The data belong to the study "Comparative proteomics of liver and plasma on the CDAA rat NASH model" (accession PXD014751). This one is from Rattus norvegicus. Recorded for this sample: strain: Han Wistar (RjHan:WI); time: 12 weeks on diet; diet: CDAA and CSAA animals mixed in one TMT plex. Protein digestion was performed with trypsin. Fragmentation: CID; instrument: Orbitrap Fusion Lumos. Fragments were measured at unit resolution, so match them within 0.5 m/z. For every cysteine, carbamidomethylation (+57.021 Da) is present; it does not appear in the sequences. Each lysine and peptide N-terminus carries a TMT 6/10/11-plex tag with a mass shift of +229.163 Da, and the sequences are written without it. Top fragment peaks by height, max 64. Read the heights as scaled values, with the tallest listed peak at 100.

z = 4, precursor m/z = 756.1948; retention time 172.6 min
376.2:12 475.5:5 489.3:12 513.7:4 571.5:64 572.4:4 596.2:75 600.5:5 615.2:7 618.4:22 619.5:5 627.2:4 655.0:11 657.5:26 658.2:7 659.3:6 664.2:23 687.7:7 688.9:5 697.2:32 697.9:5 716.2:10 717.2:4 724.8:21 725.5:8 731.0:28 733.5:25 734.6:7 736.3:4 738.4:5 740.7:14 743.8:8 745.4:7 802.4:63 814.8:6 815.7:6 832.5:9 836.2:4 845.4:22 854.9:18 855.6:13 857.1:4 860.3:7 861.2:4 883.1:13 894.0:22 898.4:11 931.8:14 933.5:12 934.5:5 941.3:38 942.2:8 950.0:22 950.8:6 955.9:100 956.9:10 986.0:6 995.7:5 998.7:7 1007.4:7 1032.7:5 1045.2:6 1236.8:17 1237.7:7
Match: IVNKIDGDKDGFVTVDELK (confident, 99%)
Mods: only the fixed ones; Calculated monoisotopic mass: 3020.7569 Da; Error: -2.3 ppm; Cleavages seen: 11 of 18; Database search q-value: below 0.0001; Protein match: Calumenin (Calu, G3V6S3); Location: 76-94; Protein's organism: Rattus norvegicus; Measured neutral mass: 3020.750 Da; Stretches of unproven order: I1-D6, G7-D8, G11-F12
Ion assignments: 376.2 is y1 +K | 489.3 is y2 +L | 618.4 is y3 +E | 733.5 is y4 +D | 832.5 is y5 +V | 933.5 is y6 +T | 1032.7 is y7 +V | 1236.8 is y9 +GF | 941.3 is y13²⁺ | 571.5 is b6²⁺ | 657.5 is b8²⁺ +GD | 836.2 is b9²⁺ +K | 596.2 is b10³⁺ +D | 995.7 is b12²⁺ +GF | 664.2 is b12³⁺ | 1045.2 is b13²⁺ +V | 697.2 is b13³⁺ | 731.0 is b14³⁺ +T | 802.4 is b16³⁺ +VD | 845.4 is b17³⁺ +E | 883.1 is b18³⁺ +L | 894.0 is b10²⁺ or y18³⁺ | 619.5 is y3 isotope | 734.6 is y4 isotope | 934.5 is y6 isotope | 1237.7 is y9 isotope